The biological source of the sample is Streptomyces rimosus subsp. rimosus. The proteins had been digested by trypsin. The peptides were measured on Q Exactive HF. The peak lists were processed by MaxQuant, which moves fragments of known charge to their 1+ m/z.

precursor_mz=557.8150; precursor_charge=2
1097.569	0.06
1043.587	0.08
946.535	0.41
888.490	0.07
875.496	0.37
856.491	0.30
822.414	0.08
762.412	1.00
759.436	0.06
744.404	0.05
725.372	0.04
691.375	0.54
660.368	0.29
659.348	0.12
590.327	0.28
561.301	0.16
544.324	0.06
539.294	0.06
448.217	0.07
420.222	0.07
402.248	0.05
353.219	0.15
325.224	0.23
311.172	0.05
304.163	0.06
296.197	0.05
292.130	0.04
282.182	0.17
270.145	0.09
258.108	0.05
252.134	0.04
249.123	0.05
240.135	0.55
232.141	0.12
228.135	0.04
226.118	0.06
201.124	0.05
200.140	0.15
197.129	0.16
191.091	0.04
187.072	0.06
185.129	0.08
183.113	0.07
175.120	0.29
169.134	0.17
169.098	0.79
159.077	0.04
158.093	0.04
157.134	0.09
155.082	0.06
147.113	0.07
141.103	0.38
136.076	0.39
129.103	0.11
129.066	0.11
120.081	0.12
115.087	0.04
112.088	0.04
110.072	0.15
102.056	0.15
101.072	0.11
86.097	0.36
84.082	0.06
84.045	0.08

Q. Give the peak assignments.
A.
Imm-L/I: 86.10
Imm-R-NH3: 112.09
a2: 141.10
internal AI-CO: 157.13
y1-NH3: 158.09
internal TG: 159.08
b2: 169.10
y1: 175.12
internal AI: 185.13
b3: 240.14
internal PAI: 282.18
a4: 325.22
b4: 353.22
y4: 420.22
y6: 590.33
y7: 691.38
y8-H2O: 744.40
y8: 762.41
y9: 875.50
y10: 946.54
y11: 1043.59

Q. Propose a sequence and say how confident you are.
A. APAIATGLASSR
How sure: almost certain

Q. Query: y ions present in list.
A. y1, y4, y6, y7, y8, y9, y10 and y11.